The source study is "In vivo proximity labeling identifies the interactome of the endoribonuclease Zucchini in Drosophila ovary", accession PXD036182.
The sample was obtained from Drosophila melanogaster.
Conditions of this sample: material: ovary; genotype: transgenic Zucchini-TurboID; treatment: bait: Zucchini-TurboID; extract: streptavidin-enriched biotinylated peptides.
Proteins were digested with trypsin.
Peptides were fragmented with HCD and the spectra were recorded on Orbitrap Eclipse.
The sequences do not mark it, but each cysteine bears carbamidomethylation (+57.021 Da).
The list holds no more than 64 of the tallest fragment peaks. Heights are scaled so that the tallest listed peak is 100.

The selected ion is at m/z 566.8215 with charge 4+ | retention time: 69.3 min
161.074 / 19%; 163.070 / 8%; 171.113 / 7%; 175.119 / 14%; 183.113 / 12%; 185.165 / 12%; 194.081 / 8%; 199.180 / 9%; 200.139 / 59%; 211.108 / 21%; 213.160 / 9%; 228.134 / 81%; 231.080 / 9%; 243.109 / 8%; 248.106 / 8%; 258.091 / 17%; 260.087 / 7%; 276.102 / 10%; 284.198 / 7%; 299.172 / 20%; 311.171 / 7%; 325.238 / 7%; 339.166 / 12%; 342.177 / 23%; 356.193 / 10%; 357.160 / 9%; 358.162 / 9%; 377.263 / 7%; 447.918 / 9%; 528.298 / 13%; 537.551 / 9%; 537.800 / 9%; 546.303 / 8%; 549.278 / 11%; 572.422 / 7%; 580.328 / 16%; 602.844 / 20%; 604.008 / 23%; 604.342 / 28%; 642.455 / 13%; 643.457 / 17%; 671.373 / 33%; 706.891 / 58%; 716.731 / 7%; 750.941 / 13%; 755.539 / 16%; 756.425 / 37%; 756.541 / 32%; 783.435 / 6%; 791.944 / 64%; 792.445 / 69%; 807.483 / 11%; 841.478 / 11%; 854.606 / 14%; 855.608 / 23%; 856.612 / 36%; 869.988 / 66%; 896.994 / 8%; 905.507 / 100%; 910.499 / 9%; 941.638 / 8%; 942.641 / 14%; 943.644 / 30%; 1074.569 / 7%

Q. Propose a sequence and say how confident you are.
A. {"VQNIAGVAVAHINGFISELRR": 0.99}

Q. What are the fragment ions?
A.
175.119: y_1
546.303: y_9^2+
602.844: y_10^2+
671.373: y_11^2+
447.918: y_11^3+
706.891: y_12^2+
756.425: y_13^2+
791.944: y_14^2+
528.298: y_14^3+
841.478: y_15^2+
869.988: y_16^2+
580.328: y_16^3+
905.507: y_17^2+
604.008: y_17^3+
228.134: b_2
342.177: b_3
1074.569: y_9-NH3
783.435: y_14-NH3^2+
896.994: y_17-NH3^2+
211.108: b_2-NH3
200.139: a_2
171.113: int. VA
243.109: int. QN
299.172: int. NIA
356.193: int. QNI
604.342: y_17^3+ isotope
792.445: y_14^2+ isotope

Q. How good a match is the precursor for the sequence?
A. Error in ppm: +0.9 (calculated m/z 566.8210).

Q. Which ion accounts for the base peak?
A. The peak at m/z 905.507 is y_17^2+: the last 17 residues (AGVAVAHINGFISELRR), charge 2+.

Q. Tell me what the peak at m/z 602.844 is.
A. mz=602.844; ion=y_10^2+; description=the last 10 residues (INGFISELRR), charge 2+